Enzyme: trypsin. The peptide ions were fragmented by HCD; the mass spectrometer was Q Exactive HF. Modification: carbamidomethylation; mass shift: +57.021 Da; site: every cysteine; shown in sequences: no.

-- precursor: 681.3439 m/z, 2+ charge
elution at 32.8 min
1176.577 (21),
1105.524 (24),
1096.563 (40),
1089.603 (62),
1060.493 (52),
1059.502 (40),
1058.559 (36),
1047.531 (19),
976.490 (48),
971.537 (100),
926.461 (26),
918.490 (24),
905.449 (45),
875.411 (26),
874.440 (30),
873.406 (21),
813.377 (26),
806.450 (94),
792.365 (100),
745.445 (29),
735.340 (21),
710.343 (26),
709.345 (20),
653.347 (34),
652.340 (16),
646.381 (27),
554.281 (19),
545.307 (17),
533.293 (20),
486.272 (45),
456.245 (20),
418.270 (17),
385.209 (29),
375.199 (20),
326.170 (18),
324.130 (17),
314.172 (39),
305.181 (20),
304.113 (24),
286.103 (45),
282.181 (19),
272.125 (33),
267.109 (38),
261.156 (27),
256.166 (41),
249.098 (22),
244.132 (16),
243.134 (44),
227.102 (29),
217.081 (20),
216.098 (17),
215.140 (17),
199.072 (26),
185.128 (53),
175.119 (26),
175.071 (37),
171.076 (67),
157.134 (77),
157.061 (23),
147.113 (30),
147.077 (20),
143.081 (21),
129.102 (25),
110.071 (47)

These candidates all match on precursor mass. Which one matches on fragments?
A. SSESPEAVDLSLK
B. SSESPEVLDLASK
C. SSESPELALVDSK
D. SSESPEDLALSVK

B, namely SSESPEVLDLASK. Matched fragment ions of the b and y series: 7 for A, 11 for B, 7 for C and 7 for D.

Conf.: confident, 99%
What each peak is:
y(1)-18	129.102
a(2)	147.077
y(1)	147.113
b(2)-18	157.061
b(2)	175.071
b(3)-18	286.103
b(3)	304.113
y(3)	305.181
internal PEV	326.170
y(4)	418.270
y(9)^2+	486.272
y(5)	533.293
internal PEVLD	554.281
y(6)	646.381
y(7)	745.445
y(9)	971.537
y(10)	1058.559